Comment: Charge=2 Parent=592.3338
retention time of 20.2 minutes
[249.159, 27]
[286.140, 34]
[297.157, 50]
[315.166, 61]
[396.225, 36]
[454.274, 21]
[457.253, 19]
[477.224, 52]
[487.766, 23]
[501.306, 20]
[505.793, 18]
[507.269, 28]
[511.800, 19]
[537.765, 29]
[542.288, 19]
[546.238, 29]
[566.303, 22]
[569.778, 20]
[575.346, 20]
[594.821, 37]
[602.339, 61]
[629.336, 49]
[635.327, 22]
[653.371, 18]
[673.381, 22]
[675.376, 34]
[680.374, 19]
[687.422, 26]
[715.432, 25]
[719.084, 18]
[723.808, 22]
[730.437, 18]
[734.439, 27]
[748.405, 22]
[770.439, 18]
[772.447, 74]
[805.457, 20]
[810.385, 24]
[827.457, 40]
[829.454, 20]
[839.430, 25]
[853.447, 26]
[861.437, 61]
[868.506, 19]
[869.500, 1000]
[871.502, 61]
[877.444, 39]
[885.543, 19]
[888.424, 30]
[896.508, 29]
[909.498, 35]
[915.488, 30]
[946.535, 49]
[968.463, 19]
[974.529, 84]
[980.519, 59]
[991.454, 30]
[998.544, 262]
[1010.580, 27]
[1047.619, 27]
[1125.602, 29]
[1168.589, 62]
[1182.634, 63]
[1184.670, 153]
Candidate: GKEPGLQIWR (0.99)
Modifications: none; Formula: C54H86N16O14; Calculated mass: 1182.6509 Da; Matched intensity: 47%; Bonds covered: 5 of 9; Peptide ends: one end was not made by the enzyme
Marked peaks: b3-H2O 297.16, b3 315.17, internal-PGLQ 396.23, y3-NH3 457.25, y4 602.34, y5 715.43, y6 772.45, b8-H2O 805.46, y7 869.50, y8 998.54

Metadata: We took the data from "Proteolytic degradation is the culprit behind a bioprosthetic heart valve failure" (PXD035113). This one is from Homo sapiens. The protease used was trypsin. The mass spectrometer was maXis.